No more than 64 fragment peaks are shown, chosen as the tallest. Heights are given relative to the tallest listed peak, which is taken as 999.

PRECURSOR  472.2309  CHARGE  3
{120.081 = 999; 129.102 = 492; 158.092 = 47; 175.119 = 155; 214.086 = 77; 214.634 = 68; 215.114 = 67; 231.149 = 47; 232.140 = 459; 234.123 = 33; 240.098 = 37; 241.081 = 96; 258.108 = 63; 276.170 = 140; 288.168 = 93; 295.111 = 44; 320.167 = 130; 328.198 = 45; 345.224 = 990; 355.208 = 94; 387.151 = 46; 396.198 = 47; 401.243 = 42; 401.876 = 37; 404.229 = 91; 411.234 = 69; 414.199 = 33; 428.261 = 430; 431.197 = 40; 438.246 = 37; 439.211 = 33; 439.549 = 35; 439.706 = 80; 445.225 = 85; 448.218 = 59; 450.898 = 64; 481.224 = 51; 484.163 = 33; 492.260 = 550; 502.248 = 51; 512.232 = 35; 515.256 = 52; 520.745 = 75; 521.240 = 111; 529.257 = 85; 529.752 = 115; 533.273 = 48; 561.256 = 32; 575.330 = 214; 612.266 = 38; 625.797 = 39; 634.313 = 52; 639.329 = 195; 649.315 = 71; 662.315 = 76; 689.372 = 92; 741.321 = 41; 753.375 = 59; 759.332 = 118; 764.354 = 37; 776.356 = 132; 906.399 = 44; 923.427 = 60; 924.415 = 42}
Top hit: FKQEENFM[Oxidation]LGR
Confidence: 99%
Lower-ranked matches: none close
Modifications: oxidation on M8
Calculated mass: 1413.6711 Da
Intensity explained: 71%
Bond coverage: 10 of 10
Protein match: Beta-galactosidase-1-like protein 3 (GLB1L3, Q8NCI6)
Residues: 33-43
Neutral mass: 1413.671 Da
Order not fixed by the main ion series: none
Fragment assignments:
120.081,Imm-F
345.224,y3
492.260,y4
232.140,y2
428.261,y4-64
575.330,y5-64
639.329,y5
175.119,y1
276.170,b2
776.356,b6
320.167,y5^2
759.332,b6-17
288.168,y5-64^2
689.372,y6-64
404.229,b3
662.315,b5
215.114,y2-17
450.898,p-64^3
258.108,internal QE
923.427,b7
753.375,y6
515.256,b4-18
634.313,y10^2
533.273,b4
158.092,y1-17
387.151,internal QEE
328.198,y3-17
295.111,internal FM[Oxidation]
906.399,b7-17
625.797,y10-17^2
240.098,internal QE-18
561.256,y9-18^2

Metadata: The biological material was derived from Homo sapiens. enzyme=trypsin. The method of fragmentation was HCD.